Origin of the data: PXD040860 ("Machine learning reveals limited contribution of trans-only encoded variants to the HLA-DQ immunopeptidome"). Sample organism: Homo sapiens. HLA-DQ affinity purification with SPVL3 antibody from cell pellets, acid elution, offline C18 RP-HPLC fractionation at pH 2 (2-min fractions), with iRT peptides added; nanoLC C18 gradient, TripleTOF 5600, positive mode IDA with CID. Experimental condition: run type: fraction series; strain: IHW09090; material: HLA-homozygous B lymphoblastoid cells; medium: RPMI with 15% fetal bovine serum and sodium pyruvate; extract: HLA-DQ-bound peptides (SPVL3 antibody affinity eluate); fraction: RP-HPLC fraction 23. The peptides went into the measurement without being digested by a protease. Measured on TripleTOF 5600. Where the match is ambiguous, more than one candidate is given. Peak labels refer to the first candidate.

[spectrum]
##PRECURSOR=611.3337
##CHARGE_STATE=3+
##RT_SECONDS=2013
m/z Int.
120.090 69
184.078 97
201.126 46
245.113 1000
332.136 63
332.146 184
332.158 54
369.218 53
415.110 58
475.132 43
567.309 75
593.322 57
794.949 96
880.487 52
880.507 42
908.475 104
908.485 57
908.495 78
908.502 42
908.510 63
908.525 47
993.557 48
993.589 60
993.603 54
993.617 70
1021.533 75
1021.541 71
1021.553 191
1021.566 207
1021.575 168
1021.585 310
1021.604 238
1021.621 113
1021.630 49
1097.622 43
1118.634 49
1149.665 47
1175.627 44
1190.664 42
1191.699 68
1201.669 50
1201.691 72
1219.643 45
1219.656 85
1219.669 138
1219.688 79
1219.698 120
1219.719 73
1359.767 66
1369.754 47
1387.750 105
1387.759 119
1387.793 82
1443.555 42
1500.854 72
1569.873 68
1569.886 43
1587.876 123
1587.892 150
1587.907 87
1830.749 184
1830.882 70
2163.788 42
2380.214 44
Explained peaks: y2 = 245.113, y3 = 332.146, b10 = 1021.575, b16 = 1587.892, b14 = 1387.759, b12 = 1219.688, b9 = 908.495, b15 = 1500.854, b16-H2O = 1569.873, a14 = 1359.767, a10 = 993.589, b12-H2O = 1201.669, b11 = 1118.634, b14-H2O = 1369.754
Candidate peptides:
1. GPLDQVRAALPTPALSPE | highly likely
PTMs: none | Backbone bonds with an ion: 7 of 17 | Organism: Homo sapiens | Residues whose order the peaks leave open: G1-A9, P13-A14, P17-E18